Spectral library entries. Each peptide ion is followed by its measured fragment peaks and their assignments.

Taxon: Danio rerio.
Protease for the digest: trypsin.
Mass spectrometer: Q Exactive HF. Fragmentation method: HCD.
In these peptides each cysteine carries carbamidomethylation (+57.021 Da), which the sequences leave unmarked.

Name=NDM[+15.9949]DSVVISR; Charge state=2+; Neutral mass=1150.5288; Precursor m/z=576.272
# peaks
217.099; 100,
225.099; 46,
775.432; 32 y7,
375.237; 29 y3,
474.305; 27 y4,
303.999; 25,
660.413; 23 y6,
355.070; 22,
927.398; 22,
262.151; 21 y2,
248.162; 21,
573.372; 17 y5,
769.375; 16,
498.265; 16,
359.192; 14,
796.355; 14,
213.033; 14,
922.470; 12 y8,
904.332; 12,
202.082; 11 a2,
359.878; 10,
175.119; 10 y1,
272.172; 10,
336.252; 9,
147.772; 9,
607.201; 9
//
Assignment confidence: 99%

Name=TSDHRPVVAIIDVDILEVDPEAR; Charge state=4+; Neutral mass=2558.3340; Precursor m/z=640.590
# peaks
759.897; 100 b14^2,
472.251; 78 y4,
652.850; 42 b12^2,
159.092; 40,
589.291; 39,
717.351; 37,
846.390; 36,
538.797; 31 b10^2,
815.386; 31 y7,
686.343; 30 y6,
816.422; 22,
816.943; 19,
304.006; 19,
982.508; 18,
1032.476; 18,
1095.591; 18,
587.277; 17 y5,
175.119; 16 y1,
185.129; 16 int. AI,
171.113; 16 int. VA,
482.253; 15 b9^2,
928.475; 14 y8,
625.354; 13,
1076.589; 13 b10,
246.156; 13 y2,
417.244; 13,
157.133; 12 int. AI-CO,
595.339; 11 b11^2,
692.115; 10,
303.963; 10,
511.266; 10,
243.134; 10 int. LE,
1179.539; 9,
981.521; 9,
532.273; 9,
963.488; 9 b9,
702.380; 9 b13^2,
700.329; 8,
510.264; 8,
872.972; 8 b16^2,
143.118; 8 int. VA-CO,
754.393; 8,
236.631; 8 y4^2,
413.238; 7 int. AIID,
350.173; 7,
817.460; 7,
753.399; 7,
187.110; 7,
230.119; 7,
215.139; 7 int. LE-CO,
443.211; 6 int. IDVD,
2171.364; 6,
311.171; 6,
277.119; 6,
208.069; 6,
229.117; 5 int. ID
//
Assignment confidence: 99%